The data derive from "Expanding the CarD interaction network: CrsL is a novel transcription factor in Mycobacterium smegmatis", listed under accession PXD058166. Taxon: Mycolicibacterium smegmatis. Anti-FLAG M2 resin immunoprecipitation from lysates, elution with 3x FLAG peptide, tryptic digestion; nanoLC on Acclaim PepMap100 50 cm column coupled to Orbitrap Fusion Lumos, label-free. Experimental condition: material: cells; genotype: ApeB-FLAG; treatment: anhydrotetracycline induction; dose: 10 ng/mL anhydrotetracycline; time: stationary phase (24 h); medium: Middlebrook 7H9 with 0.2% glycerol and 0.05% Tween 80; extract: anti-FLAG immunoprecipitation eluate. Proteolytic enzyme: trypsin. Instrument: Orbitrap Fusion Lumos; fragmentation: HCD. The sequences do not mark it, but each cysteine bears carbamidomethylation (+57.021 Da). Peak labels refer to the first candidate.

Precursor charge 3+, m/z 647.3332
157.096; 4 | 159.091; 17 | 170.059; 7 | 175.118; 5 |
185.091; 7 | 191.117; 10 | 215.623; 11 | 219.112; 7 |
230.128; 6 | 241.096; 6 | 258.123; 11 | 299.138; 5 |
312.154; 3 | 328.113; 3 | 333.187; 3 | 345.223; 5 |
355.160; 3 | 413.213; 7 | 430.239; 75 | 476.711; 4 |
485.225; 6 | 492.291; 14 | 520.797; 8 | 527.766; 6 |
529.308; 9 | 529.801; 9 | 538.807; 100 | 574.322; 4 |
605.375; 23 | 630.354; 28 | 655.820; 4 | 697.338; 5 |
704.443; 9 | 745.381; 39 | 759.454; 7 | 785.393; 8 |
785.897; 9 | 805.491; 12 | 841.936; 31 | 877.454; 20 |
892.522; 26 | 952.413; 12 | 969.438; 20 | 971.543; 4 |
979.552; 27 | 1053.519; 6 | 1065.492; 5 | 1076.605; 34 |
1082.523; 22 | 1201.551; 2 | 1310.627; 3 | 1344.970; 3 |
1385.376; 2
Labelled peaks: 175.118 [y1], 333.187 [y3], 430.239 [y4], 215.623 [y4++], 529.308 [y5], 630.354 [y6], 745.381 [y7], 971.543 [y9], 785.393 [y14++], 841.936 [y15++], 877.454 [y16++], 258.123 [b2], 969.438 [b8], 485.225 [b8++], 1082.523 [b9], 1310.627 [b11], 655.820 [b11++], 413.213 [y4-NH3], 952.413 [b8-NH3], 476.711 [b8-NH3++], 1065.492 [b9-NH3], 697.338 [b12-H2O++], 230.128 [a2], 328.113 [int(PDD)], 159.091 [immonium W], 785.897 [y14++ iso1]
Candidate sequences:
#1 WAIDRPDDILDTVPGTR [very strong, 99%]
Mods: none
Chemical formula: C85H134N24O28
Calculated mass: 1938.9799 Da
Error: -1.1 ppm
Explained intensity: 51%
Bond coverage: 11 of 16
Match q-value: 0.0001
Source protein: Tetracenomycin polyketide synthesis O-methyltransferase TcmP (MSMEG_6473, A0R698)
Residues: 212-228
Organism: Mycolicibacterium smegmatis
Order taken from the database: D4-D8, G15-T16
Likely co-fragmented peptide: FAPSSTVLFLGR (2+, m/z 647.86): 219.112 [b2], 345.223 [y3], 492.291 [y4], 605.375 [y5], 704.443 [y6], 805.491 [y7], 892.522 [y8], 979.552 [y9], 1076.605 [y10]